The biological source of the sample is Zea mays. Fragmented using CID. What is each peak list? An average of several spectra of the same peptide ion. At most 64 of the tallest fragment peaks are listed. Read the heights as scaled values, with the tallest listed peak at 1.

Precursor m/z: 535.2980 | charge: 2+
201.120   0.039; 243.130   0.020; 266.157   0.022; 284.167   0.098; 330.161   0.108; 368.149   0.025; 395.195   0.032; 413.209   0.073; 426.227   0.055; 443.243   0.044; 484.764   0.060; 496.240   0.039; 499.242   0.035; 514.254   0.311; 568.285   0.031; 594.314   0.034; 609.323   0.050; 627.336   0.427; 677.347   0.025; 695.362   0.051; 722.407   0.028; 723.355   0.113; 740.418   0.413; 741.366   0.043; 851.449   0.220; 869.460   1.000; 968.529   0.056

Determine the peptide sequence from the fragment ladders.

Precursor m/z = 535.2980, charge = 2+, neutral mass = 1068.581 Da.

y series read C-terminus first; origin at water plus a proton (19.018):
y2 284.167: +265.149 = maybe H + K; order not shown
y3 413.209: +129.042 = E
y4 514.254: +101.045 = T
y5 627.336: +113.082 = L/I
y6 740.418: +113.082 = L/I
y7 869.460: +129.042 = E
y8 968.529: +99.069 = V
Whole peptide (MH+) minus the last y ion: 101.06 = T

b ions: N-terminus first, starting mass one proton (1.007):
b2 201.120: +200.113 = maybe L/I + S, or T + V; order not shown
b3 330.161: +129.041 = E
b4 443.243: +113.082 = L/I

That gives TVELLTE(265.149 Da); these steps do not settle the rest. Leu and Ile weigh the same, so both are written L.

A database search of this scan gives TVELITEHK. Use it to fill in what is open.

265.149 Da is HK, whose residues add up to 265.154.
The whole peptide comes to 1068.582 Da, against 1068.581 measured.

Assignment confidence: 0.99
Fragment assignments:
201.120,b2
243.130,EL internal
266.157,y2-H2O
284.167,y2
330.161,b3
368.149,TEH internal
395.195,y3-H2O
413.209,y3
426.227,y7-H2O(2+)
443.243,b4
484.764,y8(2+)
496.240,y4-H2O
514.254,y4
609.323,y5-H2O
627.336,y5
722.407,y6-H2O
740.418,y6
851.449,y7-H2O
869.460,y7
968.529,y8